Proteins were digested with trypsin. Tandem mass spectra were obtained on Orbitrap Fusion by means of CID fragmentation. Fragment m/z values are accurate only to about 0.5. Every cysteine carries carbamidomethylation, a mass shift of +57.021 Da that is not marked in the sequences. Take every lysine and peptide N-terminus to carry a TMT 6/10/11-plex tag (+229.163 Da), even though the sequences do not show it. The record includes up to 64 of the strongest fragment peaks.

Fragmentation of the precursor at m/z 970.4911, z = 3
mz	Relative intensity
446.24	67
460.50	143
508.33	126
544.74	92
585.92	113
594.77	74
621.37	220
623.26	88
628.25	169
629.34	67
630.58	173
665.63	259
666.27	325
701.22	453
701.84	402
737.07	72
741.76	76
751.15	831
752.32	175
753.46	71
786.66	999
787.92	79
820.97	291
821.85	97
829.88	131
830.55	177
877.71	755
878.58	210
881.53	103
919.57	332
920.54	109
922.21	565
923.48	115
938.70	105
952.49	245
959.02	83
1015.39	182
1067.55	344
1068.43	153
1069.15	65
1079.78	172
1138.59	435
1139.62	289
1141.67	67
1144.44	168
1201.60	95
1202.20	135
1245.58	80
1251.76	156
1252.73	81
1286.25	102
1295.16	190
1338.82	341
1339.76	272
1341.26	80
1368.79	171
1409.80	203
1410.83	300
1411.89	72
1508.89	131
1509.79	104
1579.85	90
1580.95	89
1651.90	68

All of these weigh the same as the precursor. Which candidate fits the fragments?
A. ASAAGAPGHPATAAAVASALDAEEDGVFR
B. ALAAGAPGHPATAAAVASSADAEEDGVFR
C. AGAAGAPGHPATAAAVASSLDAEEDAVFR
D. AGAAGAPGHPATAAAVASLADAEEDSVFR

(D)

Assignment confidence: confident, 99%
Marked peaks:
786.66  b17^2+
751.15  b16^2+
877.71  b19-H2O^2+
922.21  b20^2+
701.22  b15^2+
1138.59  y10
1067.55  y9
1338.82  y12
919.57  b9
666.27  b14^2+
820.97  b18-H2O^2+
1139.62  y10 13C
1339.76  y12 13C
952.49  y8
1409.80  y13
1015.39  b22^2+
630.58  b13^2+
1079.78  b23^2+
1144.44  b24^2+
1251.76  y11
1068.43  y9 13C
460.50  b9^2+
1508.89  y14
829.88  b18^2+
508.33  y4
920.54  b9 13C
938.70  y19-H2O^2+
1509.79  y14 13C
881.53  y7
1201.60  b25^2+
1579.85  y15
1580.95  y15 13C
623.26  y5
1252.73  y11 13C
1245.58  b26^2+
594.77  b12^2+
1141.67  y23^2+